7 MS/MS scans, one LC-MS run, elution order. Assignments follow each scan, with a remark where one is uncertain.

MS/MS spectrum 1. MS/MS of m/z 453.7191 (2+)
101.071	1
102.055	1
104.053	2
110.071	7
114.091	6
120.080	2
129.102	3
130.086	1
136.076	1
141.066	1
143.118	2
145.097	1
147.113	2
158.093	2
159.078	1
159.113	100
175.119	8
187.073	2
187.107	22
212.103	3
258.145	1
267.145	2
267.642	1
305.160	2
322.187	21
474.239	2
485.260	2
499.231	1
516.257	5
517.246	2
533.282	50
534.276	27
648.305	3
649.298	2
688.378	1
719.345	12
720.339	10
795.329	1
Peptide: SVADPN[Deamidated]FR
Posterior probability: 0.90
Elemental formula: C39H59N11O14
From protein: Extra-cytoplasmic Solute Receptor (bug, Q1LS60)
Residues the ladder does not order: S1-V2, P5-N6
Ions assigned: a2 (159.11), y4 (534.28), b2 (187.11), y2 (322.19), y6 (720.34), y1 (175.12), y4-H2O (516.26), y2-NH3 (305.16), y5 (649.30), y4-NH3 (517.25), y1-NH3 (158.09), imm. F (120.08), internal-AD (187.07), y4^2+ (267.64), internal-AD-CO (159.08), b3 (258.15)

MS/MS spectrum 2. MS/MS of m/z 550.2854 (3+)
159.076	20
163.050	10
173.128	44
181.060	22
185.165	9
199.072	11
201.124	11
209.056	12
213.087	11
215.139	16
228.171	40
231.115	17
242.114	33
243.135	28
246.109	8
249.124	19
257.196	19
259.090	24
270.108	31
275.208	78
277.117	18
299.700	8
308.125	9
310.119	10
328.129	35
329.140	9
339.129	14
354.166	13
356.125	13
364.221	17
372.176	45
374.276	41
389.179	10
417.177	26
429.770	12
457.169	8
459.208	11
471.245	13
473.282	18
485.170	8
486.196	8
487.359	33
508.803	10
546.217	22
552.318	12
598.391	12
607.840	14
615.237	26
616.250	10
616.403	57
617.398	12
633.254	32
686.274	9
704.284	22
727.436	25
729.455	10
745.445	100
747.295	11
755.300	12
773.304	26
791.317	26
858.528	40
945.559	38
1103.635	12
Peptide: GTEFE[Dehydrated]SASLEEIVKK
Posterior probability: 0.65
Other possibilities: GTE[Dehydrated]FESASLEEIVKK (0.15); GT[Dehydrated]EFESASLEEIVKK (0.05)
The doubt is over which residue is modified.
From protein: Superoxide dismutase (sodB, Q1LR01)
Ions assigned (best match): y6 (745.45), y2 (275.21), y5 (616.40), internal-LEE (372.18), internal-SL-CO (173.13), y3 (374.28), internal-VK (228.17), y7 (858.53), y8 (945.56), y4 (487.36), b6 (633.25), b3-H2O (270.11), internal-LE (243.14), b8-H2O (773.30), b4-H2O (417.18), b6-H2O (615.24), b8 (791.32), y6-H2O (727.44), internal-EE (259.09), internal-E[Dehydrated]S-H2O (181.06), b7 (704.28), b5 (546.22), b2 (159.08), y2-H2O (257.20), internal-EF-CO (249.12), internal-EF (277.12), y8^2+ (473.28), y6-H2O^2+ (364.22), internal-LE-CO (215.14), y11^2+ (607.84), internal-LEE-H2O (354.17), internal-EEIV (471.25), y10^2+ (552.32), y7^2+ (429.77), y5-H2O (598.39), y10 (1103.64), internal-E[Dehydrated]S (199.07), internal-SL (201.12), internal-SLEE (459.21), y9^2+ (508.80), b7-H2O (686.27), internal-SAS (246.11), y5-H2O^2+ (299.70)

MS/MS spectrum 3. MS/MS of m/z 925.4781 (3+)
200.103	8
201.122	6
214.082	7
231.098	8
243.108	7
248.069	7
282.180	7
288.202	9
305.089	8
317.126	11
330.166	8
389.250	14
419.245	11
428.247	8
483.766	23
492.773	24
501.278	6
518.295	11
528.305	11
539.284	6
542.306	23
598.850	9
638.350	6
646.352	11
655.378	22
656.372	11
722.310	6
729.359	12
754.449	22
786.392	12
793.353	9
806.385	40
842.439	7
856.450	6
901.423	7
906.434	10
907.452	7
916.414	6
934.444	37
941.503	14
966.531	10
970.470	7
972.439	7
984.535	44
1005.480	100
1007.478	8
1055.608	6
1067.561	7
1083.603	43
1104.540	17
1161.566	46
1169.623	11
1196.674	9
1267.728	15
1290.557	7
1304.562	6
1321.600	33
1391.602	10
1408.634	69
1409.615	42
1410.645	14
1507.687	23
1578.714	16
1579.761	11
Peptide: LK[Carbamidomethyl]EAGVVTEVIAVSC[Carbamidomethyl]GVAQC[Carbamidomethyl]QETLR
Posterior probability: 0.50
Other possibilities: [Carbamidomethyl]-LKEAGVVTEVIAVSC[Carbamidomethyl]GVAQC[Carbamidomethyl]QETLR (0.20)
The doubt is over which residue is modified.
Ions assigned (best match): y8 (1005.48), y12 (1408.63), y10 (1161.57), b9 (984.54), b10 (1083.60), y6 (806.39), y7 (934.44), y11 (1321.60), b9^2+ (492.77), y13 (1507.69), b9-H2O^2+ (483.77), b10^2+ (542.31), b7 (754.45), b6 (655.38), y9 (1104.54), y14 (1578.71), b12 (1267.73), y3 (389.25), y5 (646.35), y4 (518.30), b8-H2O^2+ (419.25), internal-C[Carbamidomethyl]GV (317.13), b9-H2O (966.53), y12-NH3 (1391.60), b11^2+ (598.85), b11 (1196.67), y2 (288.20), internal-TE (231.10), internal-VTE (330.17), internal-SC[Carbamidomethyl]G (305.09), internal-AQ (200.10), b3 (428.25), internal-SC[Carbamidomethyl] (248.07), b2-NH3 (282.18), y11-NH3 (1304.56), internal-VT (201.12), b5-NH3 (539.28), a10 (1055.61), b6-NH3 (638.35)

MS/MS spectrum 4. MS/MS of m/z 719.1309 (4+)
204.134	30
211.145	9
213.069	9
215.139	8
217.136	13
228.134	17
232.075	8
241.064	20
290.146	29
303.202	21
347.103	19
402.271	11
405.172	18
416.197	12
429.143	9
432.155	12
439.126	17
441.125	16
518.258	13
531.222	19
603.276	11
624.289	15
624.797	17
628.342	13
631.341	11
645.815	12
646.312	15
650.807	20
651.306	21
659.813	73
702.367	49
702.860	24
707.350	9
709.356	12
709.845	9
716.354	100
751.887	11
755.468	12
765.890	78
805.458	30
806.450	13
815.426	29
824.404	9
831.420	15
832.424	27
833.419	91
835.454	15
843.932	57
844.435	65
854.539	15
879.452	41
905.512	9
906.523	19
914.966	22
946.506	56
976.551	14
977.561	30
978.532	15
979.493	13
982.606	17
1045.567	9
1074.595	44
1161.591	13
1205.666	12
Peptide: IPVFHDDQHGTAIVVGAAVIN[Deamidated]GMQVVGK
Posterior probability: 0.85
Other possibilities: IPVFHDDQHGTAIVVGAAVINGMQ[Deamidated]VVGK (0.05)
The doubt is over which residue is modified.
Elemental formula: C128H205N35O38S
From protein: Fused malic enzyme oxidoreductase phosphotransacetylase (maeB1, Q1LIV8)
Residues the ladder does not order: I1-P2, V3-D6, Q8-T11, N21-Q24, G27-K28
Ions assigned (best match): b13^2+ (716.35), y8 (833.42), b14^2+ (765.89), b12^2+ (659.81), b16^2+ iso1 (844.44), b16^2+ (843.93), y9 (946.51), b17^2+ (879.45), y2 (204.13), y17-NH3^2+ (805.46), b15^2+ (815.43), b18^2+ (914.97), y3 (303.20), b12-NH3^2+ (651.31), b12-H2O^2+ (650.81), internal-QV (228.13), b11^2+ (624.29), internal-N[Deamidated]GMQ (432.16), internal-GMQV (416.20), b6 (709.36), y4 (402.27), b7 (824.40), y10 (1045.57), b2 (211.15), b13-H2O^2+ (707.35)

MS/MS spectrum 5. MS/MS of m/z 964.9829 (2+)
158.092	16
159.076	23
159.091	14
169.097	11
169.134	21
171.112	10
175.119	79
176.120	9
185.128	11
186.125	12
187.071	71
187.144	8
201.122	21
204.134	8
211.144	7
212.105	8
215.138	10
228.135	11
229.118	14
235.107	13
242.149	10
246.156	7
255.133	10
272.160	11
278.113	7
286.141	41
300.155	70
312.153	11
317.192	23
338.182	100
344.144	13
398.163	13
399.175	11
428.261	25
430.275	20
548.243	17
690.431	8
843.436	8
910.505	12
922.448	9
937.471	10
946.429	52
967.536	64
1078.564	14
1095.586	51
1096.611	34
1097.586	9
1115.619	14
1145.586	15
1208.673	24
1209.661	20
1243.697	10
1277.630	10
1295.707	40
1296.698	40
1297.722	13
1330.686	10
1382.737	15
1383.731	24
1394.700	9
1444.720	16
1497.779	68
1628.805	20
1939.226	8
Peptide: DALMN[Deamidated]SSLQGGYFILAAR picked at isotope +1
Posterior probability: 0.90
Elemental formula: C85H134N22O27S
From protein: Putative NADH dehydrogenase/NAD(P)H nitroreductase Rmet_1009 (rutE, Q1LPN1)
Residues the ladder does not order: D1-A2, G11-Y12, F13-I14
Ions assigned: y1 (175.12), b2 (187.07), b3 (300.16), y14 (1497.78), y9 (967.54), y10 (1095.59), y12 (1295.71), y11 (1208.67), y13 iso1 (1383.73), y3 (317.19), a2 (159.08), internal-SL (201.12), y4 (430.28), y15 (1628.81), y1-NH3 (158.09), y13 (1382.74), y10-NH3 (1078.56), y8 (910.51), a3 (272.16), internal-AL (185.13), internal-LQ (242.15), y1 iso1 (176.12), y6 (690.43), internal-GGY (278.11), y2 (246.16)

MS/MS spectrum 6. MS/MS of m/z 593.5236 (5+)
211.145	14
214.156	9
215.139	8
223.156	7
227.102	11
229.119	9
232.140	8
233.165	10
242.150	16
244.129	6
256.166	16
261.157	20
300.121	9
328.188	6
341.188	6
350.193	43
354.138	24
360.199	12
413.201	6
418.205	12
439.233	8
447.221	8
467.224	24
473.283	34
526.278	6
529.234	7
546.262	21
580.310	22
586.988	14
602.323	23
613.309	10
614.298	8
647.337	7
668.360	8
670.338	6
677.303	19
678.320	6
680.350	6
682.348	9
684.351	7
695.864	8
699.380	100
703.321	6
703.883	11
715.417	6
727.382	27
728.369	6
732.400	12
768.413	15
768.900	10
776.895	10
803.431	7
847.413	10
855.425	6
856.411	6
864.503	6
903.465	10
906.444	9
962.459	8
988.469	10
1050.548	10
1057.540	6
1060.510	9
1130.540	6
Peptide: TDHILFIASGAFHLSKPSDLIPELQGR picked at isotope +1
Posterior probability: 0.90
Elemental formula: C135H212N36O39
From protein: ATP-dependent protease ATPase subunit HslU (hslU, Q1LS58)
Residues the ladder does not order: T1-H3, I7-I21, G26-R27
Ions assigned: y6 (699.38), y6^2+ (350.19), y4 (473.28), b6 (727.38), b3 (354.14), b4 (467.22), y5 (602.32), b5 (580.31), internal-LF (261.16), internal-LQ (242.15), internal-IP (211.15), y3 (360.20), internal-PE (227.10), internal-LF-CO (233.17), internal-PSD (300.12), internal-DL (229.12), y6-NH3 (682.35), internal-LQ-CO (214.16), y12-NH3^2+ (668.36), y2 (232.14), a4 (439.23), internal-PSDL (413.20), y6-H2O^2+ (341.19)

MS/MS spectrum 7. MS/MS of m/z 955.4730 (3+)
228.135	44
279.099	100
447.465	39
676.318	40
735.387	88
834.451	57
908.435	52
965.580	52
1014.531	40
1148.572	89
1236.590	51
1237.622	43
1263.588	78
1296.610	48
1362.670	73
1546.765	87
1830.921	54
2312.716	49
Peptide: YDIN[Deamidated]NEGLLFHAIVDGEQVTC[Carbamidomethyl]VVTR picked at isotope +1
Posterior probability: 0.30
Other possibilities: YDINN[Deamidated]EGLLFHAIVDGEQVTC[Carbamidomethyl]VVTR picked at isotope +1 (0.30); YDINNEGLLFHAIVDGEQVTC[Carbamidomethyl]VVTR picked at isotope +2 (0.25)
The extra dalton could be deamidation or an isotope peak.
From protein: DUF1488 domain-containing protein (Rmet_1187, Q1LP53)
Ions assigned (best match): b2 (279.10), y10 (1148.57), y6 (735.39), y14 (1546.77), y11 (1263.59), y12 (1362.67), y7 (834.45), y16 (1830.92), y22^2+ (1236.59), internal-QV (228.14)

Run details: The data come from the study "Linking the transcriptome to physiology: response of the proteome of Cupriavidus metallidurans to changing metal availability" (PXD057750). The sample originates from Cupriavidus metallidurans CH34. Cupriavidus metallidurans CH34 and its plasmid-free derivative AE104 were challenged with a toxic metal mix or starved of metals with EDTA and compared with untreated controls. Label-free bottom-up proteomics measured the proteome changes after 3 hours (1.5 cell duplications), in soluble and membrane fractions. Experimental condition: medium: Tris-buffered mineral salt medium with sodium gluconate. Proteolysis: trypsin. These are HCD spectra acquired on Orbitrap Exploris 480.